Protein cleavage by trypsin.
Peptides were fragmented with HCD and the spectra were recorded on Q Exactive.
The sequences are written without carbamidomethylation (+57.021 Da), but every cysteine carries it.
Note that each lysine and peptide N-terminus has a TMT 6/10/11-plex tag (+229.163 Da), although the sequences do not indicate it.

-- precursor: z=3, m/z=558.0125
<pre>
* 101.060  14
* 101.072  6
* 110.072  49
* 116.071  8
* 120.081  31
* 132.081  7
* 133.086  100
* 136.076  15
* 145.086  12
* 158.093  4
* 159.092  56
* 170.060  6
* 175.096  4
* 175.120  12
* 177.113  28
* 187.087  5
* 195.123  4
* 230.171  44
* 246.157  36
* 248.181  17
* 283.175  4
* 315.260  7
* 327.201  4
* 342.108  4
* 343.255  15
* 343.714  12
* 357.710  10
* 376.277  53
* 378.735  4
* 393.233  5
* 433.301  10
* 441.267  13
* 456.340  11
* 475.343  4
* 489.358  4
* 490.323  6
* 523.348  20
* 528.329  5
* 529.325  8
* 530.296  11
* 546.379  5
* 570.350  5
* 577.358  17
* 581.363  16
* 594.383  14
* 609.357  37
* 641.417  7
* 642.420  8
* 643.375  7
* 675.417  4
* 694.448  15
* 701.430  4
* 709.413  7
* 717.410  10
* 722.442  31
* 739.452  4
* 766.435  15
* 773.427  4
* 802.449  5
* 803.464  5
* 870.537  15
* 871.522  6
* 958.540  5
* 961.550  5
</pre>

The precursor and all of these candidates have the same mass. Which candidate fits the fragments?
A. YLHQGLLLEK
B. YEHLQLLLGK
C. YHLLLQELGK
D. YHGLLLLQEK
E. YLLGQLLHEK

The answer is C. Counting the matched b and y ions gives 3 for A, 4 for B, 8 for C, 3 for D and 2 for E.

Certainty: near certain
Fragment assignments: 101.072 [Imm-Q], 110.072 [Imm-H], 136.076 [Imm-Y], 230.171 [intact tag], 376.277 [y1], 378.735 [b4 2+], 393.233 [b1], 433.301 [y2], 530.296 [b2], 546.379 [y3], 643.375 [b3], 675.417 [y4]